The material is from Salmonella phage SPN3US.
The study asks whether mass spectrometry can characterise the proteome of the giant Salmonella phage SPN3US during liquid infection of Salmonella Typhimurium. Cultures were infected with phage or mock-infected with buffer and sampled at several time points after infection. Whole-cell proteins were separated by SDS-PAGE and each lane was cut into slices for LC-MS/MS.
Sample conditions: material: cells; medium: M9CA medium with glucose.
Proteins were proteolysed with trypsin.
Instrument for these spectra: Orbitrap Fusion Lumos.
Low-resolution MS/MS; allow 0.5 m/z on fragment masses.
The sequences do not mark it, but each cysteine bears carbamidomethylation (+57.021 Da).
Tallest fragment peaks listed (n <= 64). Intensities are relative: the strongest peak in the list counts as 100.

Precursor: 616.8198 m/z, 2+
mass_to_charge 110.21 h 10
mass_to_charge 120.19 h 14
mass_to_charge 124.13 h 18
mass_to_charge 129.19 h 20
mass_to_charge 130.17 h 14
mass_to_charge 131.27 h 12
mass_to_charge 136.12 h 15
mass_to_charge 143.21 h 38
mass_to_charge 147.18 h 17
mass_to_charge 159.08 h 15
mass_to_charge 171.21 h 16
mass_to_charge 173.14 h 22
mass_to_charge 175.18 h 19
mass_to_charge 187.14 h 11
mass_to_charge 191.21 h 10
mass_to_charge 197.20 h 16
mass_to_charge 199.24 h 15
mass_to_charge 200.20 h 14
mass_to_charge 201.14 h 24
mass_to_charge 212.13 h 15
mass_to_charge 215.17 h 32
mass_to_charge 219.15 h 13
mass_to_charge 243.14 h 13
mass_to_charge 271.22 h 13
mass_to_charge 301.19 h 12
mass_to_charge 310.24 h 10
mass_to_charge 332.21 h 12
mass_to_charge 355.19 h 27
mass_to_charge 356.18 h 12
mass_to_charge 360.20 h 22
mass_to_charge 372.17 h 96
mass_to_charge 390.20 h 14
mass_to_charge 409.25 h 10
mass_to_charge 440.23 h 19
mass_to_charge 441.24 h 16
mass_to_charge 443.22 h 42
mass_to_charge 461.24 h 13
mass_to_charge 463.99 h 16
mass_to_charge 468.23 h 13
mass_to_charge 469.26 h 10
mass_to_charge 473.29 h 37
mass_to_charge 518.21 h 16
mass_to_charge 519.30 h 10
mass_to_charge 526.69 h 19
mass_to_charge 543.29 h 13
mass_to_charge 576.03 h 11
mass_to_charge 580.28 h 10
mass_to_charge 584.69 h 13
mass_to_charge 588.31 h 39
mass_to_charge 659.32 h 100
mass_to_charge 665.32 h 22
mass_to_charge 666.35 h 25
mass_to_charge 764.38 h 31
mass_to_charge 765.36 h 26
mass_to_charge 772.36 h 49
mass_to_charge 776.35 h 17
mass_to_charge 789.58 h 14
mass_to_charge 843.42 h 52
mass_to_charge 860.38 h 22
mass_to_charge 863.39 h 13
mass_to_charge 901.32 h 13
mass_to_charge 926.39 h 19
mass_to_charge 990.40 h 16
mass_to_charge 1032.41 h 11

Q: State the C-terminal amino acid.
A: It is arginine (R).

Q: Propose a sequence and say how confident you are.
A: EIM(ox)ALADIANR
Match probability: 99%
Could also be: nothing close

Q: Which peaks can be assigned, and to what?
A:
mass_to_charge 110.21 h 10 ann unassigned
mass_to_charge 120.19 h 14 ann unassigned
mass_to_charge 124.13 h 18 ann unassigned
mass_to_charge 129.19 h 20 ann unassigned
mass_to_charge 130.17 h 14 ann unassigned
mass_to_charge 131.27 h 12 ann unassigned
mass_to_charge 136.12 h 15 ann unassigned
mass_to_charge 143.21 h 38 ann unassigned
mass_to_charge 147.18 h 17 ann unassigned
mass_to_charge 159.08 h 15 ann unassigned
mass_to_charge 171.21 h 16 ann unassigned
mass_to_charge 173.14 h 22 ann unassigned
mass_to_charge 175.18 h 19 ann y1
mass_to_charge 187.14 h 11 ann unassigned
mass_to_charge 191.21 h 10 ann unassigned
mass_to_charge 197.20 h 16 ann unassigned
mass_to_charge 199.24 h 15 ann unassigned
mass_to_charge 200.20 h 14 ann unassigned
mass_to_charge 201.14 h 24 ann unassigned
mass_to_charge 212.13 h 15 ann unassigned
mass_to_charge 215.17 h 32 ann a2
mass_to_charge 219.15 h 13 ann unassigned
mass_to_charge 243.14 h 13 ann b2
mass_to_charge 271.22 h 13 ann y2-H2O
mass_to_charge 301.19 h 12 ann unassigned
mass_to_charge 310.24 h 10 ann unassigned
mass_to_charge 332.21 h 12 ann unassigned
mass_to_charge 355.19 h 27 ann unassigned
mass_to_charge 356.18 h 12 ann unassigned
mass_to_charge 360.20 h 22 ann y3
mass_to_charge 372.17 h 96 ann b3-H2O
mass_to_charge 390.20 h 14 ann b3
mass_to_charge 409.25 h 10 ann unassigned
mass_to_charge 440.23 h 19 ann unassigned
mass_to_charge 441.24 h 16 ann unassigned
mass_to_charge 443.22 h 42 ann b4-H2O
mass_to_charge 461.24 h 13 ann b4
mass_to_charge 463.99 h 16 ann unassigned
mass_to_charge 468.23 h 13 ann unassigned
mass_to_charge 469.26 h 10 ann unassigned
mass_to_charge 473.29 h 37 ann y4
mass_to_charge 518.21 h 16 ann unassigned
mass_to_charge 519.30 h 10 ann unassigned
mass_to_charge 526.69 h 19 ann unassigned
mass_to_charge 543.29 h 13 ann unassigned
mass_to_charge 576.03 h 11 ann unassigned
mass_to_charge 580.28 h 10 ann unassigned
mass_to_charge 584.69 h 13 ann unassigned
mass_to_charge 588.31 h 39 ann y5
mass_to_charge 659.32 h 100 ann y6
mass_to_charge 665.32 h 22 ann unassigned
mass_to_charge 666.35 h 25 ann unassigned
mass_to_charge 764.38 h 31 ann unassigned
mass_to_charge 765.36 h 26 ann unassigned
mass_to_charge 772.36 h 49 ann y7
mass_to_charge 776.35 h 17 ann unassigned
mass_to_charge 789.58 h 14 ann unassigned
mass_to_charge 843.42 h 52 ann y8
mass_to_charge 860.38 h 22 ann unassigned
mass_to_charge 863.39 h 13 ann unassigned
mass_to_charge 901.32 h 13 ann unassigned
mass_to_charge 926.39 h 19 ann b9-H2O
mass_to_charge 990.40 h 16 ann y9
mass_to_charge 1032.41 h 11 ann unassigned